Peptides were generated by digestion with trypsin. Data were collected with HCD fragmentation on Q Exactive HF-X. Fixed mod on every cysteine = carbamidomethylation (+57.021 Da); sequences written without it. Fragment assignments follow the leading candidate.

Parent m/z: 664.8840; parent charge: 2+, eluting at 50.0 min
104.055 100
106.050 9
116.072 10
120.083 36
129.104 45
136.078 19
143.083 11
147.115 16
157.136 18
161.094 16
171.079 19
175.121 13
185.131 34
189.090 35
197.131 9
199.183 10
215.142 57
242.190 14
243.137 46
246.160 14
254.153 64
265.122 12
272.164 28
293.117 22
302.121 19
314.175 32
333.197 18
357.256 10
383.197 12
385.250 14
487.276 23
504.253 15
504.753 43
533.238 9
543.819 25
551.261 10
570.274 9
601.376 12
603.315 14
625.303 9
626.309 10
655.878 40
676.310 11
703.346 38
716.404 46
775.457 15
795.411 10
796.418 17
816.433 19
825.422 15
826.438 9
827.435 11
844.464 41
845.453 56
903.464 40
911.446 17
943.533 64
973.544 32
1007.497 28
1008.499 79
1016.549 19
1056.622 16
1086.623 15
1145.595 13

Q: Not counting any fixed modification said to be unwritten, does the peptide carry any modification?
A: No, none.

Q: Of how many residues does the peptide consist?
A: Its length is 11 residues.

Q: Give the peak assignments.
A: [(175.121, "y1 +R"), (603.315, "y5"), (716.404, "y6 +L"), (845.453, "y7 +E"), (973.544, "y8 +K"), (487.276, "y8++"), (1086.623, "y9 +I"), (543.819, "y9++"), (243.137, "b2 +EI"), (827.435, "y7-H2O"), (215.142, "a2"), (655.878, "precursor-H2O++")]

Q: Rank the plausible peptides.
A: EIIKELEEIGR
Confidence: 99%
Probably co-isolated: LAELSLGLRQDD, 2+, precursor 665.36. Ions: b2 185.131, b3 314.175, y4 533.238, y6 703.346, y7 816.433, y8 903.464, y9 1016.549, y10 1145.595